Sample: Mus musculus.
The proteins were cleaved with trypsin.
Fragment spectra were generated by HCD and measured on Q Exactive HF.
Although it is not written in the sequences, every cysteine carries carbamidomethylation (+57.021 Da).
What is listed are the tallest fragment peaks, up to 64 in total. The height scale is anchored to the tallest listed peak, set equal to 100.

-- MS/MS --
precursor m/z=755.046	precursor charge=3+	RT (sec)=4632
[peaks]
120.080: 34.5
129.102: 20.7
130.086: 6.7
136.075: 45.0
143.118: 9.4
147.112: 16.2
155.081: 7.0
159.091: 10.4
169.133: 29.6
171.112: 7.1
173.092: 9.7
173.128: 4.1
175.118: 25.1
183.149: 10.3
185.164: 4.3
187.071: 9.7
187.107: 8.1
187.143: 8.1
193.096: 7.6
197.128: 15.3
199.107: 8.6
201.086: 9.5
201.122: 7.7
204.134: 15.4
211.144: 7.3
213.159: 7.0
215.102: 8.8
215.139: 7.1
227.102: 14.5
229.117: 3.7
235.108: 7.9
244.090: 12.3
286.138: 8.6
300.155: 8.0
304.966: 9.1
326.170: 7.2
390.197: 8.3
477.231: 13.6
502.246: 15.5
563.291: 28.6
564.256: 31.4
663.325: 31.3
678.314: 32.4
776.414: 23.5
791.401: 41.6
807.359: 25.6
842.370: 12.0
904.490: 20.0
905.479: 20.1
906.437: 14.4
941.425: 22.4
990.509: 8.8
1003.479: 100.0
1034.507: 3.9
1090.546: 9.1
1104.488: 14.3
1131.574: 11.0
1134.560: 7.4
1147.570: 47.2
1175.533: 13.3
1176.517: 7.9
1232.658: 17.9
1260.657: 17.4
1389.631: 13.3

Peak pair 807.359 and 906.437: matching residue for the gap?
With a residue mass of 99.068, valine (V) matches the gap of 99.078.

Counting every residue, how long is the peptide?
Peptide length = 21 residues.

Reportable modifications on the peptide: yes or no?
Modifications to report: none.

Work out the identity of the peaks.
{"175.12": "y1", "563.29": "y5", "807.36": "y7", "906.44": "y8", "1003.48": "y9", "502.25": "y9^2", "678.31": "b6", "791.40": "b7", "904.49": "b8", "1090.55": "b10", "1147.57": "b11", "1260.66": "b12", "1232.66": "a12", "244.09": "ADG internal", "286.14": "DGL internal", "300.16": "LAD internal", "326.17": "PVE internal", "120.08": "imm. F"}

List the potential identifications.
RTEGSFLLADGLPVEDSGPFR, near certain
Apparently also in the isolation window: AEFEVHEVYAVDVLVSSGEGK [z=3] - y1 147.11, b2 201.09, y2 204.13, y4 390.20, y5 477.23, y6 564.26, y7 663.33, y8 776.41, b7 842.37, y10 990.51, b9 1104.49, b10 1175.53, b12 1389.63